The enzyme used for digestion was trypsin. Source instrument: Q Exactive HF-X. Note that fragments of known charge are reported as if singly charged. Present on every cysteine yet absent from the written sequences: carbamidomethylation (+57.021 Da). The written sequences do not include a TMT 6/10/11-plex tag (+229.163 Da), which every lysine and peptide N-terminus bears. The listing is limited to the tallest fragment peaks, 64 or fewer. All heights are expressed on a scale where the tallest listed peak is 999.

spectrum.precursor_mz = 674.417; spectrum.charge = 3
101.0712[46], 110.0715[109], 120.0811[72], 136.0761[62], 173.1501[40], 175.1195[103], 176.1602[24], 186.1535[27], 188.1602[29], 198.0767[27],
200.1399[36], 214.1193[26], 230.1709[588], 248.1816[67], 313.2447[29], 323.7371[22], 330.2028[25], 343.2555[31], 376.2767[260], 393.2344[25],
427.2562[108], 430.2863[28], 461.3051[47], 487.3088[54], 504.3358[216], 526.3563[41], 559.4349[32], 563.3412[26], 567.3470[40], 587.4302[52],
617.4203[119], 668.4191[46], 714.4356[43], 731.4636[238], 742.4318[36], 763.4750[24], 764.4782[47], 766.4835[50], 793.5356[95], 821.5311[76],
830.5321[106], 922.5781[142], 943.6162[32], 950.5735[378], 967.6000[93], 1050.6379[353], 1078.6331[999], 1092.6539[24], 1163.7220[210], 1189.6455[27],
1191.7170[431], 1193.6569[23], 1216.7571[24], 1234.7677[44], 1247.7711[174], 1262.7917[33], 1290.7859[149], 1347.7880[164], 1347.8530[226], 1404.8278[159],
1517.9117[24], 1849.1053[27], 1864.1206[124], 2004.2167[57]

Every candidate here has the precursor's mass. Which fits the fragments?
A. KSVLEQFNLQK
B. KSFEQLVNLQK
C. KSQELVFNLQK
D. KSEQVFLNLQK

Selected: B, KSFEQLVNLQK.

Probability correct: 0.99
Fragment matches:
376.2767 → y1
504.3358 → y2
617.4203 → y3
731.4636 → y4
830.5321 → y5
943.6162 → y6
1347.7880 → y9
587.4302 → b1
821.5311 → b3
950.5735 → b4
1078.6331 → b5
1191.7170 → b6
1290.7859 → b7
1404.8278 → b8
1517.9117 → b9
487.3088 → y2-NH3
714.4356 → y4-NH3
559.4349 → a1
793.5356 → a3
922.5781 → a4
1050.6379 → a5
1163.7220 → a6
1262.7917 → a7
668.4191 → prec-H2O 3+
214.1193 → internal VN
101.0712 → imm(Q)
120.0811 → imm(F)
230.1709 → tag ion